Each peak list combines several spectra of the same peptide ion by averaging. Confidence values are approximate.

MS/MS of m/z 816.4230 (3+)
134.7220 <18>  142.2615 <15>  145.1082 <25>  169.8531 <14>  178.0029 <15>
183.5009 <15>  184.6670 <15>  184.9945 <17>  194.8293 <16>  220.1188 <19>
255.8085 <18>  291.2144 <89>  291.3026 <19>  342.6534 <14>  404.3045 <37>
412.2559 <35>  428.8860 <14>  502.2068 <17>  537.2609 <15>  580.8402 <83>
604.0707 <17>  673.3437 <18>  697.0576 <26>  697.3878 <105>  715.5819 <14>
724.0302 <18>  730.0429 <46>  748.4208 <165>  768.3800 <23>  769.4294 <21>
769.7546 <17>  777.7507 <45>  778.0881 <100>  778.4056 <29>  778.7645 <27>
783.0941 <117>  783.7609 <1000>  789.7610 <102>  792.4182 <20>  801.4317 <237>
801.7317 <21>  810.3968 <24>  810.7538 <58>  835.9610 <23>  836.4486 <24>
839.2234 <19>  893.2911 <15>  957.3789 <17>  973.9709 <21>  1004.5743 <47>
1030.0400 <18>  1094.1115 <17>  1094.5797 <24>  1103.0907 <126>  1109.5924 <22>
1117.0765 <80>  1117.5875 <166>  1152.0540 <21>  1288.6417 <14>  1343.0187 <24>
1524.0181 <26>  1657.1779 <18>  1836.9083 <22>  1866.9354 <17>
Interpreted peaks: 291.2144 [y1]; 1004.5743 [y8]; 580.8402 [y9++]; 801.4317 [y13++]; 730.0429 [y16+++]; 748.4208 [b4-H3PO4]; 1030.0400 [b16-H3PO4++]; 783.7609 [precursor-H3PO4+++]; 810.7538 [precursor-NH3+++]; 502.2068 [int(PESST)]; 145.1082 [cleaved tag]
Sequence: [+144.1021]-DK[+144.1021]FS[+79.9663]PTQDRPESSTVLK[+144.1021] (prob. 0.90)
Theoretical neutral mass: 2446.2470 Da
Bonds covered: 5 of 16
Organism: Mus musculus

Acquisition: The specimen is from Mus musculus. Ions fragmented via HCD.